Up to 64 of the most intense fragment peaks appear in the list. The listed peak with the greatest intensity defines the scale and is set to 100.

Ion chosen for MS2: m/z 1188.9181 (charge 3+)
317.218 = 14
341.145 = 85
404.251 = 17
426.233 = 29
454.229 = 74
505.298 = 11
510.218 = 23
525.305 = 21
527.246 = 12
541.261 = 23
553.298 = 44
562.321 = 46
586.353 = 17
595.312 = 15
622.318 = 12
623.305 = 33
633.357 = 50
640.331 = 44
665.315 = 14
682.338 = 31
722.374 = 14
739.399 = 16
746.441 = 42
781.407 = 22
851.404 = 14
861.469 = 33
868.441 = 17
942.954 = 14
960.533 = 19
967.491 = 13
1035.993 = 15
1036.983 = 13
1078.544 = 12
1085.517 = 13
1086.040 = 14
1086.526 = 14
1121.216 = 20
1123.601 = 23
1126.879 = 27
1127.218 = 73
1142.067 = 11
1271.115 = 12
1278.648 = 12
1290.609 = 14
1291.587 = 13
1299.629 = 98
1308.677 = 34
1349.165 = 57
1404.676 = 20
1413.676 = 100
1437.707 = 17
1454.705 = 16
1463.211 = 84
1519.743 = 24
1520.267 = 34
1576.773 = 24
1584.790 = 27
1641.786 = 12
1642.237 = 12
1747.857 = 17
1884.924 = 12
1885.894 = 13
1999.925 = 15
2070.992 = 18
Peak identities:
1413.676,y26++
1299.629,y24++
341.145,int. PEN
1463.211,y27++
454.229,int. PENL
1127.218,y31+++ isotope
1349.165,y25++
633.357,y7
562.321,y6
553.298,y11-H2O++
640.331,b6
746.441,y8
1308.677,y13
623.305,b6-NH3
861.469,y9
682.338,int. PENLVE
1584.790,y15
1126.879,y31+++
1519.743,y28++
1576.773,y29++
1123.601,y11
510.218,b5-NH3
1404.676,y26-H2O++
960.533,y10
2070.992,y19
1437.707,y14
404.251,y4
1747.857,y16
868.441,b8
739.399,b7
1454.705,y27-NH3++
1035.993,y19++
1999.925,y18
942.954,y17++
317.218,y3
1290.609,y24-H2O++
722.374,b7-NH3
1085.517,y20++
1271.115,y23++
527.246,b5
1884.924,y17
622.318,b6-H2O
505.298,y5
1142.067,y21++
Proposed peptide: VSPENLVEVGEEIVADHYFEGQYVDIAGTSIGK - 0.99
PTMs: none; Molecular formula: C159H242N38O55; Calculated mass: 3563.7308 Da; Matched intensity: 81%; Taxon: Paracoccus denitrificans; Stretches of unproven order: V1-S2, P3-E4, G21-Q22, I31-K33

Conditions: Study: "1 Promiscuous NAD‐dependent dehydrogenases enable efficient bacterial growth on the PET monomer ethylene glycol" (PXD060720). The sample comes from Paracoccus denitrificans SD1. Recorded for this sample: material: cells. Digestion protease: trypsin. Instrument = Orbitrap Exploris 480; fragmentation = HCD.